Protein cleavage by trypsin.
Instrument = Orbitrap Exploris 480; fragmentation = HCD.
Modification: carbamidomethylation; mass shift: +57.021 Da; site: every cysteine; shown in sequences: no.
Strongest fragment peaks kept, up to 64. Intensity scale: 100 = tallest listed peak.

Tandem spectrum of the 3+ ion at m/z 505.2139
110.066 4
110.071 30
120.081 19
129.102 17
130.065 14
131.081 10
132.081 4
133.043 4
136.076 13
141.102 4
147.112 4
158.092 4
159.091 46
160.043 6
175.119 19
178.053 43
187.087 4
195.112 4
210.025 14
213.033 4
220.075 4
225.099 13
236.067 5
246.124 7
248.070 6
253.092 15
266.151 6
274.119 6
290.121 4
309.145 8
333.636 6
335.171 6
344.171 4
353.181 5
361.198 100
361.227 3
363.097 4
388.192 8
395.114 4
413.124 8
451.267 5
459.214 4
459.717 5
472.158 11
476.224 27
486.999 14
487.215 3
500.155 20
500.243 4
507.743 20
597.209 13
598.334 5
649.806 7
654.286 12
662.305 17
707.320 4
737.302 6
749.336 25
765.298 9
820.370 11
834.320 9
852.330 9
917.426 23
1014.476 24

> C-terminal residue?
R, that is, arginine.

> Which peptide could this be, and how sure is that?
1) SCDHPPASWDWR | confident, 99%

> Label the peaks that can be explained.
110.071 [imm. H]; 133.043 [imm. C(cam)]; 158.092 [y1-NH3]; 159.091 [imm. W]; 175.119 [y1]; 195.112 [internal PP]; 220.075 [a2]; 225.099 [internal DH-CO]; 246.124 [internal SW-CO]; 248.070 [b2]; 253.092 [internal DH]; 266.151 [internal PPA]; 274.119 [internal SW]; 344.171 [y2-NH3]; 353.181 [internal PPAS]; 361.198 [y2]; 363.097 [b3]; 413.124 [internal CDH]; 459.214 [y7 2+]; 472.158 [a4]; 476.224 [y3]; 500.155 [b4]; 507.743 [y8 2+]; 597.209 [b5]; 654.286 [internal PPASWD]; 662.305 [y4]; 737.302 [a7]; 749.336 [y5]; 765.298 [b7]; 820.370 [y6]; 834.320 [b8-H2O]; 852.330 [b8]; 917.426 [y7]; 1014.476 [y8]

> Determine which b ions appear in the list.
b2, b3, b4, b5, b7 and b8.

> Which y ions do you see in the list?
y1, y2, y3, y4, y5, y6, y7 and y8.

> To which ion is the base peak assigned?
m/z 361.198 is labelled y2, which refers to the last 2 residues (WR), charge 1+.

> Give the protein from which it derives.
P34 probable thiol protease (P22895, Glycine max), residues 131 to 142; it is shared, with other genes numbering 3.